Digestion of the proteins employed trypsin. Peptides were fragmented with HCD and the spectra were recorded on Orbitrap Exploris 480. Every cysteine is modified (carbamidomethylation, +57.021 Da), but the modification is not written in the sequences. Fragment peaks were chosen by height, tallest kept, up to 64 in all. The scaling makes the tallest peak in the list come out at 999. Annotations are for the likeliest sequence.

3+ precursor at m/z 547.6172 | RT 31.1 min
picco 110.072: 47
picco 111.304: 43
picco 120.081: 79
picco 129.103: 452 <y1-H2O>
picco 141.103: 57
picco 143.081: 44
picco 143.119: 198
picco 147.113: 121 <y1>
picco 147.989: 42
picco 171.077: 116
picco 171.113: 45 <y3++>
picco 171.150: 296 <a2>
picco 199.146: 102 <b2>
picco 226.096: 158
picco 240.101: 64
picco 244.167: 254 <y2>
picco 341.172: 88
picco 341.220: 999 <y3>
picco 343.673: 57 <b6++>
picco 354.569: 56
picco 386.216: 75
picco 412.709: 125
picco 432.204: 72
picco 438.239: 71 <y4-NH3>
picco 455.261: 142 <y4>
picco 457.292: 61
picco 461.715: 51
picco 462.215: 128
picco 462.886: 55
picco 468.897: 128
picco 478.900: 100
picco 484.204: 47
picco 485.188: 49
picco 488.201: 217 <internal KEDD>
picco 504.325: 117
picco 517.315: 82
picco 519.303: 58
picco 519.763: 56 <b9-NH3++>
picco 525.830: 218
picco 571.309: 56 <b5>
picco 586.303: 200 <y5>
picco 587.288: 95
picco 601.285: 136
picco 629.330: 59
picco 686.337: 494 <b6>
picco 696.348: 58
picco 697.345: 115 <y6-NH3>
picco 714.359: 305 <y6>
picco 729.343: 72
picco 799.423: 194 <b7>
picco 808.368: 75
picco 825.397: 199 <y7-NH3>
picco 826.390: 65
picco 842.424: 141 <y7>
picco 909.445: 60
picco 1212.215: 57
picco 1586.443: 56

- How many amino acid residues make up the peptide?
  A total of 14 residues.

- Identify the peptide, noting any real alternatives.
  VVKEDDIQQMNPPK
P(correct): 99%
Alternative assignments: none found

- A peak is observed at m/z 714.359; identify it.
  The identity of the m/z 714.359 peak is y6: the last 6 residues (QMNPPK), charge 1+.

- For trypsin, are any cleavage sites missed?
  After K3; 1 in total.

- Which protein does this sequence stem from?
  Myosin heavy chain 7B (myh7b, G1KH46, Anolis carolinensis), residues 73 to 86; number of other genes with the same peptide: 1.

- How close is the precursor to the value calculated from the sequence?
  The theoretical value, m/z 547.6153, yields a relative error of +3.5 ppm.